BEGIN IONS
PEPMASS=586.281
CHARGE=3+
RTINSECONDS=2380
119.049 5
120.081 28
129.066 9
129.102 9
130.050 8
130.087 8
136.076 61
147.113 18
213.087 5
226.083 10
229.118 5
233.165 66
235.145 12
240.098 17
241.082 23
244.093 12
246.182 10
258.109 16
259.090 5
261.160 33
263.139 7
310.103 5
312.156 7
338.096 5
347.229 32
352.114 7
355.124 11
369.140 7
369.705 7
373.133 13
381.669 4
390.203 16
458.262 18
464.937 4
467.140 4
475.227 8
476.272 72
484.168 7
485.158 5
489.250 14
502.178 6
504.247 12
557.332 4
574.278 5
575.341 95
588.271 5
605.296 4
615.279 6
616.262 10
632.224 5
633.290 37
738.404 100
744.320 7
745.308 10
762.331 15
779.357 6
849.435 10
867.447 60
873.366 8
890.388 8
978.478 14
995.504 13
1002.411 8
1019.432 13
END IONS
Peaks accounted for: 147.113 y1+, 246.182 y2+, 347.229 y3+, 476.272 y4+, 575.341 y5+, 738.404 y6+, 369.705 y6++, 867.447 y7+, 995.504 y8+, 261.160 b2+, 390.203 b3+, 504.247 b4+, 633.290 b5+, 762.331 b6+, 890.388 b7+, 1019.432 b8+, 129.102 y1-H2O+, 130.087 y1-NH3+, 458.262 y4-H2O+, 557.332 y5-H2O+, 849.435 y7-H2O+, 978.478 y8-NH3+, 489.250 y8-H2O++, 615.279 b5-H2O+, 616.262 b5-NH3+, 744.320 b6-H2O+, 745.308 b6-NH3+, 873.366 b7-NH3+, 1002.411 b8-NH3+, 233.165 a2+, 605.296 a5+, 226.083 internal EN-H2O, 229.118 internal VQ[+0.9840], 235.145 internal YV-CO, 240.098 internal EQ-H2O, 244.093 internal EN, 258.109 internal EQ, 263.139 internal YV, 355.124 internal ENE-H2O, 373.133 internal ENE, 502.178 internal ENEE, 120.081 Imm-F, 136.076 Imm-Y
Best candidate: FIENEEQEYVQ[+0.9840]TVK
How sure: 0.99
Could also be: none
Chemical formula: C78H117N17O29 | Calculated mass: 1755.8203 Da | Matched intensity: 87% | Backbone bonds with an ion: 12 of 13 | Protein's organism: Homo sapiens | Observed mass: 1755.821 Da

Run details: The biological material was derived from Homo sapiens. Ions fragmented via HCD.